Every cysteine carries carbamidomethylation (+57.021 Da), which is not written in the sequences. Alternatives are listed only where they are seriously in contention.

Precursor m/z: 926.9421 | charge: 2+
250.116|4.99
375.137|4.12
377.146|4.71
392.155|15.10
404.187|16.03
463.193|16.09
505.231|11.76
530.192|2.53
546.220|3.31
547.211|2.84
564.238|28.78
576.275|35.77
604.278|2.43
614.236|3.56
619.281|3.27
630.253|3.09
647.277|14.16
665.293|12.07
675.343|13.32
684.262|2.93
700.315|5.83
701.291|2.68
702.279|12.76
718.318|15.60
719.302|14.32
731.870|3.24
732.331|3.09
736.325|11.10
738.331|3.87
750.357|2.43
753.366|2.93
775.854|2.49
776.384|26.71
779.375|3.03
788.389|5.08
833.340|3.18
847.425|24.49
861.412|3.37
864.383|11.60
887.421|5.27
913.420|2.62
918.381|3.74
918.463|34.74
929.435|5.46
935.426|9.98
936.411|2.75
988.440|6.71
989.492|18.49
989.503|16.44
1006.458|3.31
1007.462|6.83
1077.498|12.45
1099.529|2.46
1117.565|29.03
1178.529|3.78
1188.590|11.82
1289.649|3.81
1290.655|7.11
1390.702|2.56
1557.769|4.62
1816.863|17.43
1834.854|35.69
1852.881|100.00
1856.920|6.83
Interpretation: NYNATTAQAAATVATDGGR 99%
PTMs: none
Precursor mass error: -0.8 ppm
Intensity explained: 76%
Cleavages seen: 14 of 18
Protein match: TonB-dependent outer membrane receptor (CCNA_02106, A0A0H3C874)
Position in protein: 164-182
Taxon: Caulobacter vibrioides
Observed mass: 1851.870 Da
Stretches of unproven order: N1-Y2, D16-R19
Peak annotations: 250.116 -> a2, 375.137 -> b3-NH3, 392.155 -> b3, 404.187 -> y4, 463.193 -> b4, 505.231 -> y5, 546.220 -> b5-H2O, 547.211 -> b5-NH3, 564.238 -> b5, 576.275 -> y6, 647.277 -> b6-H2O, 665.293 -> b6, 675.343 -> y7, 718.318 -> b7-H2O, 719.302 -> b7-NH3, 736.325 -> b7, 776.384 -> y8, 779.375 -> y17-H2O^2, 788.389 -> y17^2, 847.425 -> y9, 861.412 -> y18-NH3^2, 864.383 -> b8, 918.381 -> b9-NH3, 918.463 -> y10, 935.426 -> b9, 988.440 -> b10-H2O, 989.503 -> y11, 1006.458 -> b10, 1077.498 -> b11, 1099.529 -> y12-H2O, 1117.565 -> y12, 1178.529 -> b12, 1188.590 -> y13, 1289.649 -> y14, 1390.702 -> y15, 1557.769 -> y17-H2O, 1852.881 -> p

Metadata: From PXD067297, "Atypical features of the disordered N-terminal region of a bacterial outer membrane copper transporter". The sample analysed here came from Caulobacter vibrioides NA1000. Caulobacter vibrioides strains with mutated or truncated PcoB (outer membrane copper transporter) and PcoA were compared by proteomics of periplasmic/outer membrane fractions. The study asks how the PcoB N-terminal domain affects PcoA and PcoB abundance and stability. The sample: strain: NA1000; medium: PYE. Enzymatic digestion was performed using trypsin. The mass spectrometer was timsTOF Pro.